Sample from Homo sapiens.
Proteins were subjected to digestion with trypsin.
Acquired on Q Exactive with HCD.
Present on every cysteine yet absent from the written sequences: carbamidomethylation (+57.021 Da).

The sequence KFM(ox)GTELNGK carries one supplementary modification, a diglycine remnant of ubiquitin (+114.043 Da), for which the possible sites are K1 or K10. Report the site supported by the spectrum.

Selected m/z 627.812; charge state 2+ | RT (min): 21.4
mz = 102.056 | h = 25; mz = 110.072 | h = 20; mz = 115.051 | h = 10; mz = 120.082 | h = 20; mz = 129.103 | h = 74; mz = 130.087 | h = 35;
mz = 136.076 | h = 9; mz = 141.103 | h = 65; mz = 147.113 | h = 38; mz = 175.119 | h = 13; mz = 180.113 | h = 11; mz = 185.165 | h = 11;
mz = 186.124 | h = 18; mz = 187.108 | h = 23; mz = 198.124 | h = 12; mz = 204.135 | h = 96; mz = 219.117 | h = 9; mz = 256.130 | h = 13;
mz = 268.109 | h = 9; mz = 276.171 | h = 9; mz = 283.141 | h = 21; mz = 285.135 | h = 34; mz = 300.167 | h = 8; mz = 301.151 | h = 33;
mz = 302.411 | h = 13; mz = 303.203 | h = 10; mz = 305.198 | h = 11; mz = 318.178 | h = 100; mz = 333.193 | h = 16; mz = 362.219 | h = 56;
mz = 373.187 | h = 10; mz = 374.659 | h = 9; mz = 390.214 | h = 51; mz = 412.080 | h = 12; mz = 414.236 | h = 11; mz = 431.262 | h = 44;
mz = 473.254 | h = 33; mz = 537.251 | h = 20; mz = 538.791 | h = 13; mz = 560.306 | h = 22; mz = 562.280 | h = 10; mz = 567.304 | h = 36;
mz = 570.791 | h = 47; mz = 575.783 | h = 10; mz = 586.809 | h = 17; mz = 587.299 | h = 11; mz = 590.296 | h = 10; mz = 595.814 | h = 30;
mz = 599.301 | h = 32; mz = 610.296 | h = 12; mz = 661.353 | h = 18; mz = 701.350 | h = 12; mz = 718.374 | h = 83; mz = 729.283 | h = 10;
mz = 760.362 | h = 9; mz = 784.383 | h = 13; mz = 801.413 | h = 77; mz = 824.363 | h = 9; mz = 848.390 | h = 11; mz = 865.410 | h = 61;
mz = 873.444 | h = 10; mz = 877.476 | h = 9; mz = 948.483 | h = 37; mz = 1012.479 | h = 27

The ions y2+ at 204.135, y7+ at 718.374 and y8+ at 865.410 fit K1 and not K10. The location is K1: K(gg)FM(ox)GTELNGK.

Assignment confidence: 99%
Labelled peaks:
m/z 102.056: imm. E
m/z 120.082: imm. F
m/z 129.103: y1-H2O+
m/z 130.087: y1-NH3+
m/z 147.113: y1+
m/z 186.124: y2-H2O+
m/z 187.108: y2-NH3+
m/z 204.135: y2+
m/z 300.167: y3-H2O+
m/z 301.151: y3-NH3+
m/z 318.178: y3+
m/z 362.219: a2+
m/z 373.187: b2-NH3+
m/z 390.214: b2+
m/z 414.236: y4-NH3+
m/z 431.262: y4+
m/z 473.254: b3-CH4SO+
m/z 537.251: b3+
m/z 560.306: y5+
m/z 595.814: precursor-CH4SO++
m/z 661.353: y6+
m/z 701.350: y7-NH3+
m/z 718.374: y7+
m/z 760.362: b6-CH4SO+
m/z 801.413: y8-CH4SO+
m/z 824.363: b6+
m/z 848.390: y8-NH3+
m/z 865.410: y8+
m/z 873.444: b7-CH4SO+
m/z 948.483: y9-CH4SO+
m/z 1012.479: y9+